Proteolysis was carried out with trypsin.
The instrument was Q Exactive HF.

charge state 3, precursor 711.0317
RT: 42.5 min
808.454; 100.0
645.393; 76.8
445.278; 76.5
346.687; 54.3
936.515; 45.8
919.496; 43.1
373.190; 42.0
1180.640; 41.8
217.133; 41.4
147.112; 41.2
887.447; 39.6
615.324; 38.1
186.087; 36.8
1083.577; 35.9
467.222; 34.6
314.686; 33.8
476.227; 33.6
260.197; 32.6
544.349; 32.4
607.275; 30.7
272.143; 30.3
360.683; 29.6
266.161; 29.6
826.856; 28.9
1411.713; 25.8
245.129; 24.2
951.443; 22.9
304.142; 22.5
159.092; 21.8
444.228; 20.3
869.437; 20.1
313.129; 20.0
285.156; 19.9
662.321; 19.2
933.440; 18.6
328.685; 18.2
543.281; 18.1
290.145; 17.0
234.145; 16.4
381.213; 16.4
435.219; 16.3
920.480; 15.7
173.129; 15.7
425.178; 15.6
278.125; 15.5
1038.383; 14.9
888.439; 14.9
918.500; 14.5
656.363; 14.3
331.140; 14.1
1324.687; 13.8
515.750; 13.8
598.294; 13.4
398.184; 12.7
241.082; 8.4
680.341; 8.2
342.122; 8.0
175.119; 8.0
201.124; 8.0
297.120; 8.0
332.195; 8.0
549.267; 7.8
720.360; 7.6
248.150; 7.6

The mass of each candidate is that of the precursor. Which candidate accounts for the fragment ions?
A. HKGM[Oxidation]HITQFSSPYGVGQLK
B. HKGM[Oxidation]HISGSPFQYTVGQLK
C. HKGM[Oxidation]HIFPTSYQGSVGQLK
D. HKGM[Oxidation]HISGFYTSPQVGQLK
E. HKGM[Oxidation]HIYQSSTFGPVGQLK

Final answer: B, HKGM[Oxidation]HISGSPFQYTVGQLK. Matched b and y ions per candidate: 10 for A, 20 for B, 10 for C, 11 for D and 10 for E.

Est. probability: 0.99
Labelled peaks: 147.112 = y1, 260.197 = y2, 445.278 = y4, 544.349 = y5, 645.393 = y6, 808.454 = y7, 936.515 = y8, 1083.577 = y9, 1180.640 = y10, 1324.687 = y12, 1411.713 = y13, 266.161 = b2, 607.275 = b5, 304.142 = b5++, 720.360 = b6, 360.683 = b6++, 951.443 = b9, 476.227 = b9++, 598.294 = b11++, 662.321 = b12++, 314.686 = y6-NH3++, 918.500 = y8-H2O, 919.496 = y8-NH3, 248.150 = b2-H2O, 543.281 = b5-CH4SO, 656.363 = b6-CH4SO, 887.447 = b9-CH4SO, 933.440 = b9-H2O, 467.222 = b9-H2O++, 515.750 = b10-H2O++, 173.129 = int(IS-CO), 186.087 = int(GQ), 201.124 = int(IS), 217.133 = int(PF-CO), 245.129 = int(PF), 285.156 = int(VGQ), 342.122 = int(GM[Oxidation]H), 373.190 = int(PFQ), 398.184 = int(M[Oxidation]HI)